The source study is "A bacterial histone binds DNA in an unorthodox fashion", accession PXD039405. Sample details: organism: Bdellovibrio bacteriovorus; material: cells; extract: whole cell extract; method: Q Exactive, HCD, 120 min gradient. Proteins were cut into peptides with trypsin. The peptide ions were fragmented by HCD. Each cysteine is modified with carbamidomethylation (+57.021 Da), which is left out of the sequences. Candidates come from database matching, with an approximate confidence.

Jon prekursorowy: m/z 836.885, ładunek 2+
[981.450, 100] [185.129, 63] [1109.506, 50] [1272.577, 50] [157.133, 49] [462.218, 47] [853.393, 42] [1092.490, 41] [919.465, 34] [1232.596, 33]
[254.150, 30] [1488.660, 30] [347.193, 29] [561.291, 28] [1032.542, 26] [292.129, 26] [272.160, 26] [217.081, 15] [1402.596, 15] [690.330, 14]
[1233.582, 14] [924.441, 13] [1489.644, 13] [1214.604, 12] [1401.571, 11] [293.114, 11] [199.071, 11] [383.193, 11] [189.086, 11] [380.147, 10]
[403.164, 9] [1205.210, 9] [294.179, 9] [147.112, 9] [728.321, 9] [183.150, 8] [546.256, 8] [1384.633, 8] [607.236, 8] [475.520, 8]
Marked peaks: 147.112 = y1 +K, 347.193 = y3 +AE, 462.218 = y4 +D, 561.291 = y5 +V, 690.330 = y6 +E, 853.393 = y7 +Y, 924.441 = y8 +A, 981.450 = y9 +G, 1109.506 = y10 +Q, 1272.577 = y11 +Y, 1488.660 = y13 +SE, 185.129 = b2 +AL, 272.160 = b3 +S, 1092.490 = y10-NH3, 254.150 = b3-H2O, 383.193 = b4-H2O, 546.256 = b5-H2O, 157.133 = a2, 189.086 = internal SE-CO, 199.071 = internal SE-H2O, 217.081 = internal SE, 292.129 = internal YQ, 293.114 = internal EY, 380.147 = internal SEY
Call: ALSEYQGAYEVDAEK (confidence 70%); or AISEYQGAYEVDAEK (confidence 25%)